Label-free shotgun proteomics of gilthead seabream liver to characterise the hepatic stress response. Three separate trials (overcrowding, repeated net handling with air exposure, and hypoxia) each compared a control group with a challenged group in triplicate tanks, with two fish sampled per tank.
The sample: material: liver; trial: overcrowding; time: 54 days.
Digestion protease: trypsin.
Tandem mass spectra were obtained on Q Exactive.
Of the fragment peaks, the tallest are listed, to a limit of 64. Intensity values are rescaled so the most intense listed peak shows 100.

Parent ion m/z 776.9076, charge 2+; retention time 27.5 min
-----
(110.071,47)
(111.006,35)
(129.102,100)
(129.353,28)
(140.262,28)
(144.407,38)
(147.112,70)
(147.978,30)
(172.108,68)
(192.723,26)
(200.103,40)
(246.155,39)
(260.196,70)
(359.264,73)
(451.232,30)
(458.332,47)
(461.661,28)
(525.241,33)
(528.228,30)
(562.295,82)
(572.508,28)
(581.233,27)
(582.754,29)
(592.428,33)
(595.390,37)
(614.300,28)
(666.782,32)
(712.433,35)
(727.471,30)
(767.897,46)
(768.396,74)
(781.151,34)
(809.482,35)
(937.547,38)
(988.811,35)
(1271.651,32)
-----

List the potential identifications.
QASNSQQDVHVVLK
Confidence: 0.99
Close rivals: none in contention

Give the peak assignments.
147.112: y1, 260.196: y2, 359.264: y3, 458.332: y4, 595.390: y5, 809.482: y7, 937.547: y8, 200.103: b2, 129.102: y1-H2O, 172.108: a2, 767.897: prec-H2O²⁺, 768.396: prec-NH3²⁺, 451.232: int. DVHV, 110.071: immonium H

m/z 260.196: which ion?
m/z: 260.196 | Ion: y2 | Description: the last 2 residues (LK), charge 1+

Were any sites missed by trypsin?
Zero missed sites.